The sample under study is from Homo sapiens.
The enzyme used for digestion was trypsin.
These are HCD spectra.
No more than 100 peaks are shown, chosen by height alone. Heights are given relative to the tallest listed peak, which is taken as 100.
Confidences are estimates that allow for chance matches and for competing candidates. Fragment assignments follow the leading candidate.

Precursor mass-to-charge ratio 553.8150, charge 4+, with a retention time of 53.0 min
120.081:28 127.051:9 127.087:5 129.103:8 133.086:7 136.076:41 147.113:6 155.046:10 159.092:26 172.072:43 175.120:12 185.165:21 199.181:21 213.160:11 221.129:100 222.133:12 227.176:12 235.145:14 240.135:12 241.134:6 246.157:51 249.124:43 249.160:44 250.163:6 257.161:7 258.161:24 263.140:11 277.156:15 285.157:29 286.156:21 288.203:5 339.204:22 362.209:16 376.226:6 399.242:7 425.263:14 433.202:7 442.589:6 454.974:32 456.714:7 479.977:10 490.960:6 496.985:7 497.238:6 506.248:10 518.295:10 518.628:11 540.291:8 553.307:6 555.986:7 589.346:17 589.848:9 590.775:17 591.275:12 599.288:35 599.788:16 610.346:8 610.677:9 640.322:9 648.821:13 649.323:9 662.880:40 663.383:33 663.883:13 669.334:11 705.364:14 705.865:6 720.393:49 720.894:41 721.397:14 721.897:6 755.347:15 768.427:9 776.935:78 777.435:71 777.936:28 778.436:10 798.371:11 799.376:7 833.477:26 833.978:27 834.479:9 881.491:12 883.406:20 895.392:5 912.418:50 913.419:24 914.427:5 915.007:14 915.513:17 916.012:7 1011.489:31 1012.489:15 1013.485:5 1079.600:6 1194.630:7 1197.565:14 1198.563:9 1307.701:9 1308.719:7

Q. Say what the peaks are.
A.
  120.08 immonium F
  136.08 immonium Y
  155.05 b2-NH3
  172.07 b2
  175.12 y1
  246.16 y2
  257.16 a3
  285.16 b3
  376.23 LVY internal
  518.30 y13^3
  518.63 y13^3 iso1
  555.99 y14^3
  589.35 y10^2
  589.85 y10^2 iso1
  610.35 y15^3
  610.68 y15^3 iso1
  662.88 y11^2
  663.38 y11^2 iso1
  663.88 y11^2 iso2
  720.39 y12^2
  720.89 y12^2 iso1
  721.40 y12^2 iso2
  721.90 y12^2 iso3
  768.43 y13-NH3^2
  776.94 y13^2
  777.44 y13^2 iso1
  777.94 y13^2 iso2
  778.44 y13^2 iso3
  833.48 y14^2
  833.98 y14^2 iso1
  834.48 y14^2 iso2
  915.01 y15^2
  915.51 y15^2 iso1
  916.01 y15^2 iso2

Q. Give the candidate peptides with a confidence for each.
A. GNLVYIIDFGLAKKYRDAR, 99%

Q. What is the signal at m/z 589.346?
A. m/z 589.346, ion y10^2, the last 10 residues (GLAKKYRDAR), charge 2+.

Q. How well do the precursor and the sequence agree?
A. The m/z should be 553.8114 in theory, so the error is +6.5 ppm.